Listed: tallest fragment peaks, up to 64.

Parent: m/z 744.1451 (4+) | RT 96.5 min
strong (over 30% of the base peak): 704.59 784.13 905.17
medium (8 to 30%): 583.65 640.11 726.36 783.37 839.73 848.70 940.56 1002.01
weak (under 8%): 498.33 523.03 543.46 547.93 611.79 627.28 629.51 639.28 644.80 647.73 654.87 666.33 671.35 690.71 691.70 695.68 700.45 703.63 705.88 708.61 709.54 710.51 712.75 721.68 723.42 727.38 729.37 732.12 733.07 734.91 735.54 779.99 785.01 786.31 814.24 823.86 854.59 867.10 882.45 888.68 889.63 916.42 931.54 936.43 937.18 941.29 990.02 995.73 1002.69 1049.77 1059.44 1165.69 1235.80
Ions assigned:
y16²⁺ 784.13
b12²⁺ 704.59
y18²⁺ 905.17
y17²⁺ 848.70
y15-H2O²⁺ 726.36
b11²⁺ or b5 640.11
b10²⁺ 583.65
y17-H2O²⁺ or y17-NH3²⁺ 839.73
y19²⁺ or b27³⁺ 940.56
b10 1165.69
y20²⁺ 990.02
y8 786.31
b7 882.45
y7 729.37
Top candidate: K[+8.0142]EYPNIEIVAIEPEASPVLSGGEPGPHK[+8.0142] (confidence 0.90)
Modifications: a heavy SILAC label on K1 and a heavy SILAC label on K28 | Molecular formula: C121[13C]12H209N29[15N]4O43 | Theoretical neutral mass: 2972.5466 Da | Mass error: +1.6 ppm | Cleavages seen: 7 of 27 | Organism: Staphylococcus aureus | Order not shown by the fragments: K1-E7, V9-A10, P13-S20, G22-K28

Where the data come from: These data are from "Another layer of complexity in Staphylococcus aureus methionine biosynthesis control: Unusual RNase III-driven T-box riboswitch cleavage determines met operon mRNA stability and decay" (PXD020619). The sample analysed here came from Staphylococcus aureus subsp. aureus str. Newman. The proteins were cleaved with trypsin. Fragmentation was carried out by CID. Fragment masses are of low resolution, good to about 0.5 m/z.